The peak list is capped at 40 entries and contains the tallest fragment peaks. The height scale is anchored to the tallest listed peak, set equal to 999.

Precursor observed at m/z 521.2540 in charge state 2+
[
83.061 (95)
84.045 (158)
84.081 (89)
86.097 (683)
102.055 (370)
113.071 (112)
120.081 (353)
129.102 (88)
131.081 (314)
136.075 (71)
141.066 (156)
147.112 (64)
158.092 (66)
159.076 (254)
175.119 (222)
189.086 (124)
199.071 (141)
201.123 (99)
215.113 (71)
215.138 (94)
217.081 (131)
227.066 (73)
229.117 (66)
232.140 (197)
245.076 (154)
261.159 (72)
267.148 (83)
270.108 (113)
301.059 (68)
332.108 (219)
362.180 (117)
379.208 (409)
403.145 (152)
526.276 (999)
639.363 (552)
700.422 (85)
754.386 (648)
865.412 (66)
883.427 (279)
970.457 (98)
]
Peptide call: ASEDIFFGR
Estimated confidence: near certain
Not ruled out: -
Elemental formula: C47H68N12O15
Monoisotopic mass: 1040.4927 Da
Intensity explained: 90%
Explained peaks:
* 175.119 = y1
* 232.140 = y2
* 379.208 = y3
* 526.276 = y4
* 639.363 = y5
* 754.386 = y6
* 883.427 = y7
* 970.457 = y8
* 159.076 = b2
* 403.145 = b4
* 158.092 = y1-NH3
* 215.113 = y2-NH3
* 362.180 = y3-NH3
* 865.412 = y7-H2O
* 141.066 = b2-H2O
* 270.108 = b3-H2O
* 131.081 = a2
* 189.086 = int SE-CO
* 199.071 = int SE-H2O
* 201.123 = int DI-CO
* 217.081 = int SE
* 227.066 = int ED-H2O
* 229.117 = int DI
* 245.076 = int ED
* 261.159 = int IF
* 332.108 = int SED
* 84.045 = imm(E-H2O)
* 86.097 = imm(L/I)
* 102.055 = imm(E)
* 120.081 = imm(F)

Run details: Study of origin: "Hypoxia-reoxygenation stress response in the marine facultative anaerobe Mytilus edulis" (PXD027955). The sample comes from Mytilus edulis. Digestion: trypsin. The instrument was Q Exactive.